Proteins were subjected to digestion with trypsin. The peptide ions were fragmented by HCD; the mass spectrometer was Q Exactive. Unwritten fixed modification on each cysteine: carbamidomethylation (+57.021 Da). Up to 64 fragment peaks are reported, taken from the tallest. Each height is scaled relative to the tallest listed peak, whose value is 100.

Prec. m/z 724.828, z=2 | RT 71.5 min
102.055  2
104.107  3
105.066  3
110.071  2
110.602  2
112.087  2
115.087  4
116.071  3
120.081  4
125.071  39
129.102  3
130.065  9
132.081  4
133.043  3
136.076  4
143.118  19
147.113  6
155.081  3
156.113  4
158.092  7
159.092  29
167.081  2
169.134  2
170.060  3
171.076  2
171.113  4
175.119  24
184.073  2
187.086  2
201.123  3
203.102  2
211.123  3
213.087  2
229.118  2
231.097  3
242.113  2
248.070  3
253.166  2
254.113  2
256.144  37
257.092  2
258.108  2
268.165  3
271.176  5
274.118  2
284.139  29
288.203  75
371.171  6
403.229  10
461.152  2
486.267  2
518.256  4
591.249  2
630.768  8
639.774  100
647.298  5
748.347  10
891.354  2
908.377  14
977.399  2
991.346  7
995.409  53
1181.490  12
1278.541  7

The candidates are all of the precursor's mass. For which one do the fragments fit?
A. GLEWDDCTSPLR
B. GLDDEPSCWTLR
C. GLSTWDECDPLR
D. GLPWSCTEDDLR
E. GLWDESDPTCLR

Choice D (GLPWSCTEDDLR). Matched b and y ions per candidate: 5 for A, 5 for B, 5 for C, 14 for D and 5 for E.

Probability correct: 99%
Ion assignments:
102.055,immonium E
112.087,immonium R-NH3
133.043,immonium C(cam)
143.118,a2
158.092,y1-NH3
159.092,immonium W
171.113,b2
175.119,y1
201.123,internal DL-CO
203.102,internal TE-CO
213.087,internal TE-H2O
229.118,internal DL
231.097,internal TE
248.070,internal SC
256.144,internal PW-CO
268.165,b3
271.176,y2-NH3
274.118,internal WS
284.139,internal PW
288.203,y2
371.171,internal PWS
403.229,y3
461.152,internal TEDD
518.256,y4
591.249,y9^2
630.768,y10-H2O^2
639.774,y10^2
647.298,y5
748.347,y6
891.354,y7-NH3
908.377,y7
977.399,y8-H2O
995.409,y8
1181.490,y9
1278.541,y10